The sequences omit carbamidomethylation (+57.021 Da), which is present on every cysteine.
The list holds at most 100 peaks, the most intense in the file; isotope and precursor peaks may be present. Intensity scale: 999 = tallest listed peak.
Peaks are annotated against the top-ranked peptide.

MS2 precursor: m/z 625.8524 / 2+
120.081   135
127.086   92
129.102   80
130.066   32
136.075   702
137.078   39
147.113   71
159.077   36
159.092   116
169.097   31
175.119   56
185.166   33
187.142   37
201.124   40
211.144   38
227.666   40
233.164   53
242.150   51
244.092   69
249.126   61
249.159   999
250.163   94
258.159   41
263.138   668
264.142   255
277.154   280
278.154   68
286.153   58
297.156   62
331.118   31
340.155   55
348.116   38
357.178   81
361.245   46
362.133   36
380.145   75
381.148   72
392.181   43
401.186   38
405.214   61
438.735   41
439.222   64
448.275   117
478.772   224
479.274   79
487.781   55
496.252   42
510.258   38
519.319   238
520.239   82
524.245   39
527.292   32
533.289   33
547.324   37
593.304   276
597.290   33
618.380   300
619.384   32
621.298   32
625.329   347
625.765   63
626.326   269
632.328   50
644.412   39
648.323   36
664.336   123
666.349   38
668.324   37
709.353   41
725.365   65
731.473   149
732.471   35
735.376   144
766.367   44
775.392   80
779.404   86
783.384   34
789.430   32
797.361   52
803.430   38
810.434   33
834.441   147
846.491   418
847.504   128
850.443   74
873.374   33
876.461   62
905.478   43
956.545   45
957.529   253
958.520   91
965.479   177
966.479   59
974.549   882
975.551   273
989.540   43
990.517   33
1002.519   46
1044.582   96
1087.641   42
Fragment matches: a2 (249.159); y9 (974.549); imm(Y) (136.075); y8 (846.491); y6 (618.380); b2 (277.154); y9 13C (975.551); y9-NH3 (957.529); y5 (519.319); y9-H2O^2+ (478.772); y7 (731.473); y4 (448.275); a2 13C (250.163); b4 (520.239); int IQD (357.178); y1-H2O (129.102); y9-H2O^2+ 13C (479.274); y1 (147.113); int QD (244.092); b2 13C (278.154); b3 (405.214); y9^2+ (487.781); int IQ (242.150); y3 (361.245); y9-H2O (956.545); y10 (1087.641); imm(Y) 13C (137.078); b7 (803.430); int AS (159.077); y7 13C (732.471); y6 13C (619.384)
Rank 1: YIQDIVASTLK
Confidence in the match: 99%
Elemental formula: C57H95N13O18 | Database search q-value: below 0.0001 | Protein: Aldehyde oxidase (AOX1, Q06278) | Protein's organism: Homo sapiens | Neutral mass: 1249.690 Da | Order taken from the database: T9-L10

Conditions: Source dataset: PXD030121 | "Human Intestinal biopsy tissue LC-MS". The biological material was derived from Homo sapiens. Proteomic analysis of colon biopsy tissue from ulcerative colitis patients, comparing responders and non-responders to infliximab, and severe versus mild disease without infliximab history. The aim is to identify candidate drug targets and predictors of non-response to infliximab. The peptides result from digestion with trypsin. Mass spectrometer: Orbitrap Exploris 480. Fragmentation method: HCD.